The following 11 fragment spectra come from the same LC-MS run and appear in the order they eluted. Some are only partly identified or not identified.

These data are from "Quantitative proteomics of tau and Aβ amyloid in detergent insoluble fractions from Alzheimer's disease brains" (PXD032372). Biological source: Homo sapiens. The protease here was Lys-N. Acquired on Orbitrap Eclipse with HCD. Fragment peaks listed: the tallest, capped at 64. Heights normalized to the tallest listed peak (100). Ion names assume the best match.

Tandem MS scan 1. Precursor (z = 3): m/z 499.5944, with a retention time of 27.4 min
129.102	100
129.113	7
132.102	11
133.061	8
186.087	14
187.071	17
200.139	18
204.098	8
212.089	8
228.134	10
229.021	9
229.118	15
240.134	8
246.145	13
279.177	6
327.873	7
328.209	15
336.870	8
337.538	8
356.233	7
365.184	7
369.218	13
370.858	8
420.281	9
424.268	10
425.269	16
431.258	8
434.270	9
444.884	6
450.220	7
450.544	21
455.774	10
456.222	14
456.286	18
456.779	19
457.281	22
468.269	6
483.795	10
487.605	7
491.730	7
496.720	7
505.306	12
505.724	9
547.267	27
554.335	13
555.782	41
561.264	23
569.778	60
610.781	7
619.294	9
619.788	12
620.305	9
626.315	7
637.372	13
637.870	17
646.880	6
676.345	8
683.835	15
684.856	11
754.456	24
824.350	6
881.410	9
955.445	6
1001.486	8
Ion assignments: 132.102 is y1 +L | 246.145 is y2 +N | 955.445 is y8 | 1001.486 is b9 | 569.778 is b10^2 +H | 626.315 is b11^2 +I | 228.134 is y2-H2O | 229.118 is y2-NH3 | 240.134 is b2-H2O | 561.264 is b10-NH3^2
Suggested sequence: KEGVKTENDHINL
Certainty: 90%
PTMs: none; Molecular formula: C63H105N19O23; Calculated mass: 1495.7631 Da; Precursor error: -1.1 ppm; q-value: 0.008; From protein: Small ubiquitin-related modifier 3 (SUMO3, P55854)

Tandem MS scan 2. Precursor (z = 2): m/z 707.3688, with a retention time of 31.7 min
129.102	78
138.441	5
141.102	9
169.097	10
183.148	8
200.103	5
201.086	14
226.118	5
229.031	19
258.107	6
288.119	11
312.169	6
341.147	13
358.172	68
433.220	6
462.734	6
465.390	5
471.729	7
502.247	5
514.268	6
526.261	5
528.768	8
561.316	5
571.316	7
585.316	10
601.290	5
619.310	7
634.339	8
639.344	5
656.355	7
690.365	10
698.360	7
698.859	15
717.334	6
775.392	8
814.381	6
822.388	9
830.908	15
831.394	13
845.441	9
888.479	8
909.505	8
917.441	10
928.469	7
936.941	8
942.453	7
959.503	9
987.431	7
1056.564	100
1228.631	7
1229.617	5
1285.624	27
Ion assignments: 775.392 is y6 | 888.479 is y7 +L | 959.503 is y8 +A | 1056.564 is y9 +P | 1228.631 is y11 +GD | 1285.624 is y12 +G | 358.172 is b4 | 526.261 is b6 +PA | 639.344 is b7 +L | 258.107 is y2-H2O | 169.097 is b2-NH3 | 226.118 is b3-NH3 | 341.147 is b4-NH3 | 698.360 is prec-H2O^2 | 698.859 is prec-NH3^2
Suggested sequence: KGGDPALIRETQE
Certainty: 99%
PTMs: none; Molecular formula: C59H100N18O22; Calculated mass: 1412.7260 Da; Precursor error: -2.1 ppm; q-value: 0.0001; From protein: Serine--tRNA ligase, cytoplasmic (SARS1, P49591)

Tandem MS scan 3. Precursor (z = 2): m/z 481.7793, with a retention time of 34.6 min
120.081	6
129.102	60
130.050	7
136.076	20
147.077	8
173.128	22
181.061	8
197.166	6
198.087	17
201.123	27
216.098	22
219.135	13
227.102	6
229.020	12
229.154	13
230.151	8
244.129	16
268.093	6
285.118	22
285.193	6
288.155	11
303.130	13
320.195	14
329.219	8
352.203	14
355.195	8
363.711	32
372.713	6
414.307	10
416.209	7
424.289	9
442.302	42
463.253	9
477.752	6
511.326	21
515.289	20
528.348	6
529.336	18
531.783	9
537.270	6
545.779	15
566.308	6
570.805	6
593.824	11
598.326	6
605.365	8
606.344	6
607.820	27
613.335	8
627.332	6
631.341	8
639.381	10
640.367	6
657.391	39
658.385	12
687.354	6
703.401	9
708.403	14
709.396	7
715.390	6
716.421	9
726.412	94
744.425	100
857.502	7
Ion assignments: 219.135 is y2 +LS | 230.151 is b2 +KT | 329.219 is b3 +V | 442.302 is b4 +I | 529.336 is b5 +S | 657.391 is b6 +Q | 744.425 is b7 +S | 372.713 is b7^2 | 857.502 is b8 +L | 201.123 is y2-H2O | 288.155 is y3-H2O | 416.209 is y4-H2O | 715.390 is y7-H2O | 424.289 is b4-H2O | 511.326 is b5-H2O | 639.381 is b6-H2O | 640.367 is b6-NH3 | 320.195 is b6-H2O^2 | 726.412 is b7-H2O | 363.711 is b7-H2O^2 | 414.307 is a4 | 198.087 is internal SQ-H2O | 216.098 is internal SQ | 285.118 is internal SQS-H2O | 303.130 is internal SQS
Suggested sequence: KTVISQSLS
Certainty: 99%
PTMs: none; Molecular formula: C41H75N11O15; Calculated mass: 961.5444 Da; Precursor error: -0.4 ppm; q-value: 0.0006; From protein: V-type proton ATPase catalytic subunit A (ATP6V1A, P38606)

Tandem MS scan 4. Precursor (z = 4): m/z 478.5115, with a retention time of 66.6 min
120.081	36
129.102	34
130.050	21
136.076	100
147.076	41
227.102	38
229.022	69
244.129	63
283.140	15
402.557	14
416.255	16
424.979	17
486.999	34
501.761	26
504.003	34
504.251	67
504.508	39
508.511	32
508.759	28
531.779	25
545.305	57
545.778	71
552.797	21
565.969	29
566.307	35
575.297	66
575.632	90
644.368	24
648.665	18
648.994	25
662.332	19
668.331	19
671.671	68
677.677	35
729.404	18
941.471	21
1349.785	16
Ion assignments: 147.076 is y1 +Q | 416.255 is y3 +LR | 545.305 is y4 +E | 644.368 is y5 +V | 552.797 is b10^2 | 130.050 is y1-NH3 | 283.140 is internal PAN | 120.081 is immonium F | 136.076 is immonium Y
Suggested sequence: KGRYGLFPANYVELRQ
Certainty: 90%
PTMs: none; Molecular formula: C88H135N25O23; Calculated mass: 1910.0163 Da; Precursor error: +0.3 ppm; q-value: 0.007; From protein: Src substrate cortactin (CTTN, Q14247)

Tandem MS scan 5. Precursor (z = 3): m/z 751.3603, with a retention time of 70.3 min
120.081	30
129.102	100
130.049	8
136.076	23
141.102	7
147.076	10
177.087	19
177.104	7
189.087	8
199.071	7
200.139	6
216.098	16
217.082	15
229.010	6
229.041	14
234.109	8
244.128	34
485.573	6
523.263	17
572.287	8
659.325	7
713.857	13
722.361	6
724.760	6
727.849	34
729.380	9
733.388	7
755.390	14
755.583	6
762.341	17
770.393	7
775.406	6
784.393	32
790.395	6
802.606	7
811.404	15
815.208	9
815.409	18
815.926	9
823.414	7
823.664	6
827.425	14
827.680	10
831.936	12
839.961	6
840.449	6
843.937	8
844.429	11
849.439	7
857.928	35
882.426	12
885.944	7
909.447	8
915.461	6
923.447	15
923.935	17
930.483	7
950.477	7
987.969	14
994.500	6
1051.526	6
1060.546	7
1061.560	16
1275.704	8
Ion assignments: 177.087 is y2 +SA | 727.849 is b13^2 | 784.393 is b14^2 +I | 857.928 is b15^2 +F | 923.447 is b16^2 +M | 987.969 is b17^2 +E | 120.081 is immonium F
Suggested sequence: KEEGEAFAREHGLIFMETSA
Certainty: 90%
PTMs: none; Molecular formula: C98H150N26O33S; Calculated mass: 2251.0579 Da; Precursor error: +0.5 ppm; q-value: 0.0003; From protein: Ras-related protein Rab-2A (RAB2A, P61019)

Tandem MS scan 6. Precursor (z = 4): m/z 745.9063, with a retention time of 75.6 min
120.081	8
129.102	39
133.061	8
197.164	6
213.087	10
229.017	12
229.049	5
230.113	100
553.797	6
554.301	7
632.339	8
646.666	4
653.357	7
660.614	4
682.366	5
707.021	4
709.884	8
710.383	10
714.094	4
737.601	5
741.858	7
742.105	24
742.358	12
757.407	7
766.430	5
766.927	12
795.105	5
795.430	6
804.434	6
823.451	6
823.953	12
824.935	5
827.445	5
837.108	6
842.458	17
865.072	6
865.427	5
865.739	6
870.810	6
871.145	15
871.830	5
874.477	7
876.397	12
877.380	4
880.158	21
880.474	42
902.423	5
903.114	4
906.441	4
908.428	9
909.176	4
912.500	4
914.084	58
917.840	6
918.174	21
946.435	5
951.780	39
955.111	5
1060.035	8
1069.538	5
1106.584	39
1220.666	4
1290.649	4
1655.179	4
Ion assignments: 133.061 is y1 +N | 230.113 is y2 +P | 1106.584 is b9 | 553.797 is b9^2 | 1290.649 is b11 +PS | 709.884 is b12^2 +K | 766.430 is b13^2 +L | 823.953 is b14^2 +D | 804.434 is b21^3 | 842.458 is b22^3 +N | 880.158 is b23^3 +L | 917.840 is b24^3 +I | 213.087 is y2-NH3 | 880.474 is y16-H2O^2 | 757.407 is b13-H2O^2 | 554.301 is b9^2+i | 710.383 is b12^2+i
Suggested sequence: KIRYESLTDPSKLDSGKELHINLIPN
Certainty: 90%
PTMs: none; Molecular formula: C132H218N36O42; Calculated mass: 2979.6029 Da; Precursor error: -2.3 ppm; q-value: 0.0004; From protein: Heat shock protein HSP 90-alpha (HSP90AA1, P07900)

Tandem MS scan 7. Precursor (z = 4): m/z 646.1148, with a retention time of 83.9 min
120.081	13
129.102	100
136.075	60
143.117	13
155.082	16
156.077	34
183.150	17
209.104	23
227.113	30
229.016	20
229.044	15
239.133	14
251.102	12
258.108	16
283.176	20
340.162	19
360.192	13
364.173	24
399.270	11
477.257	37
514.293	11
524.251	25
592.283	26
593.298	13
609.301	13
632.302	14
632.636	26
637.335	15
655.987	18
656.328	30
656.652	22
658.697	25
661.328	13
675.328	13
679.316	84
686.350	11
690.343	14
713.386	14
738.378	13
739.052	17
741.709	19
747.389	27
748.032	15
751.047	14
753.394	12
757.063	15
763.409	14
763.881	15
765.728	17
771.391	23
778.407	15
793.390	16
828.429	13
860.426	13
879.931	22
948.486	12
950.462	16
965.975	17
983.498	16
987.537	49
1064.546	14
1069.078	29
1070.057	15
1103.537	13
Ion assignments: 609.301 is b5 | 987.537 is b18^2 | 658.697 is b18^3 | 1069.078 is b19^2 +Y | 592.283 is b5-NH3 | 136.075 is immonium Y
Suggested sequence: KDHVEGKQILSADLRSPVYLTVL
Certainty: 60%
Close rivals: anything else 40%

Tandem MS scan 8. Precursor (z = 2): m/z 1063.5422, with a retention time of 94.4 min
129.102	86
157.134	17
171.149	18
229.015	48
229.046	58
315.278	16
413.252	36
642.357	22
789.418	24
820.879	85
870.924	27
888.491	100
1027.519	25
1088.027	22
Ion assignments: 413.252 is b4 | 642.357 is b6 +TQ | 789.418 is b7 +F | 888.491 is b8 +V | 820.879 is b16^2
Suggested sequence: KNAVTQFVSSM[Oxidation]SASADVLALA
Certainty: 90%
PTMs: oxidation on M11; Molecular formula: C91H152N24O32S; Calculated mass: 2125.0725 Da; Precursor error: -1.3 ppm; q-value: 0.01

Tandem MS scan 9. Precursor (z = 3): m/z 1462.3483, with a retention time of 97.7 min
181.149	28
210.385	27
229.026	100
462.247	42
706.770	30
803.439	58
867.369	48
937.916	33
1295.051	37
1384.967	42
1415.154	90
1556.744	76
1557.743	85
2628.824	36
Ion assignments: 1557.743 is y14 | 1415.154 is y26^2 | 462.247 is b3 +KFW | 803.439 is b6 +EVI
Suggested sequence: KFWEVISDEHGIDPTGTYHGDSDLQLDRISVYYNEATGG
Certainty: 60%
Close rivals: anything else 40%

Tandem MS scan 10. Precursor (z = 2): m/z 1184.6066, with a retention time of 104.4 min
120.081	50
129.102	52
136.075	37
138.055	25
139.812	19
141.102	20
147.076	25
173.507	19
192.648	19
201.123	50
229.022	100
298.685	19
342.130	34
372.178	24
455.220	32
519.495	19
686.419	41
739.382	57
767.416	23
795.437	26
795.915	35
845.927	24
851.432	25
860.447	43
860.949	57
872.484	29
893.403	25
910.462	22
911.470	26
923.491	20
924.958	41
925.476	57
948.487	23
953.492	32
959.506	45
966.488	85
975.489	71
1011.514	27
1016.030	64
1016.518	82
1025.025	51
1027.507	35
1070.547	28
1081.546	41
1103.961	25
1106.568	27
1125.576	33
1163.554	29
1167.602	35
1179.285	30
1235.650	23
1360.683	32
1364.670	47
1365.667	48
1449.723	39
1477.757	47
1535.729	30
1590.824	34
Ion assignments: 686.419 is b6 | 872.484 is b8 +GE | 959.506 is b9 +S | 1106.568 is b10 +F | 1235.650 is b11 +E | 1364.670 is b12 +E | 1477.757 is b13 +I | 739.382 is b13^2 | 1590.824 is b14 +L | 795.915 is b14^2 | 860.447 is b15^2 +E | 924.958 is b16^2 +E | 975.489 is b17^2 +T | 1025.025 is b18^2 +V | 1081.546 is b19^2 +I | 851.432 is b15-H2O^2 | 966.488 is b17-H2O^2 | 1016.030 is b18-H2O^2 | 1016.518 is b18-NH3^2 | 201.123 is internal TV | 372.178 is internal EEI | 120.081 is immonium F | 860.949 is b15^2+i | 1365.667 is b12+i
Suggested sequence: KKTSQIGESFEEILEETVIST
Certainty: 99%
PTMs: none; Molecular formula: C103H170N24O39; Calculated mass: 2367.2057 Da; Precursor error: -3.0 ppm; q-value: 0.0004; From protein: Alpha-internexin (INA, Q16352)

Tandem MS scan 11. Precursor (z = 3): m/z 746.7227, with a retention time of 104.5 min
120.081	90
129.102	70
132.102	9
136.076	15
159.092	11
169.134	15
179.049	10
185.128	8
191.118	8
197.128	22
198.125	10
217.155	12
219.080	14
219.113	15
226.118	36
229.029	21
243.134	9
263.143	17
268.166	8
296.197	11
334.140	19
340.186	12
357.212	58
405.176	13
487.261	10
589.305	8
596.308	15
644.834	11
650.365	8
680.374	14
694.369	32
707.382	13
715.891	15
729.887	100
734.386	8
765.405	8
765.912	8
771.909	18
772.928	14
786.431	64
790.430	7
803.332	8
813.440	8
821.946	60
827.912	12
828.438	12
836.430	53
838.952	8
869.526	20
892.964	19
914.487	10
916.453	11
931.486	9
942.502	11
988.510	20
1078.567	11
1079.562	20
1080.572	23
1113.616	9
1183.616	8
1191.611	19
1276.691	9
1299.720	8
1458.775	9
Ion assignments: 132.102 is y1 +L | 263.143 is y2 +M | 1191.611 is b11 | 596.308 is b11^2 | 644.834 is b12^2 +P | 694.369 is b13^2 +V | 1458.775 is b14 +A | 729.887 is b14^2 | 786.431 is b15^2 +I | 821.946 is b16^2 +A | 988.510 is b19^2 +FAD | 813.440 is b16-NH3^2 | 268.166 is internal PVA | 334.140 is internal FAD | 357.212 is internal LAAT | 405.176 is internal AFAD | 120.081 is immonium F
Suggested sequence: KFSLAATRSNDPVAIAFADML
Certainty: 90%
PTMs: none; Molecular formula: C100H160N26O30S; Calculated mass: 2237.1514 Da; Precursor error: -2.3 ppm; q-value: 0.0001; From protein: Tropomodulin-2 (TMOD2, Q9NZR1)